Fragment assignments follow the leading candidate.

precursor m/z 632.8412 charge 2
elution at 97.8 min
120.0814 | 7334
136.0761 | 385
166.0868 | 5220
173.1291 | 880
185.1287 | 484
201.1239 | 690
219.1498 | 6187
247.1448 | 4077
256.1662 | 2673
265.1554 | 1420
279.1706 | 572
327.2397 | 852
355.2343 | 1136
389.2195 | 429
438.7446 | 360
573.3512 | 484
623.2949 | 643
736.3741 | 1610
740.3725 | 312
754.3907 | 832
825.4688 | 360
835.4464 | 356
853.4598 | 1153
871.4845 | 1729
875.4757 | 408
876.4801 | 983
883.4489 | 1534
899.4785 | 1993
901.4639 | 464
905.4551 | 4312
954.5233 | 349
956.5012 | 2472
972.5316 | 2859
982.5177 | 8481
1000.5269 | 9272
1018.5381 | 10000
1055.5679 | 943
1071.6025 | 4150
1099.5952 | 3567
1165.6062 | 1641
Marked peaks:
* 166.0868 = y1 +F
* 265.1554 = y2 +V
* 905.4551 = y7
* 1018.5381 = y8 +I
* 1165.6062 = y9 +F
* 247.1448 = b2 +VF
* 573.3512 = b5 +IGR
* 899.4785 = b7 +YY
* 1000.5269 = b8 +T
* 1099.5952 = b9 +V
* 982.5177 = b8-H2O
* 219.1498 = a2
* 871.4845 = a7
* 972.5316 = a8
* 1071.6025 = a9
* 173.1291 = internal TV-CO
* 201.1239 = internal TV
* 120.0814 = F immonium
* 136.0761 = Y immonium
Assignment: VFIGRYYTVF (high)
Share of listed intensity explained: 80% | Bonds covered: 7 of 9 | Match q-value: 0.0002 | Protein match: Cathepsin D (CTSD, P07339) | Measured neutral mass: 1263.668 Da

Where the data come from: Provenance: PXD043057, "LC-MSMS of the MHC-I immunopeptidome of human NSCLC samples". Organism: Homo sapiens. Conditions of this sample: material: lung tumor tissue; clinical group: non-small cell lung carcinoma; extract: MHC class I immunoprecipitation (W6/32), eluted peptides. Enzyme: none (no digestion step). Instrument: orbitrap.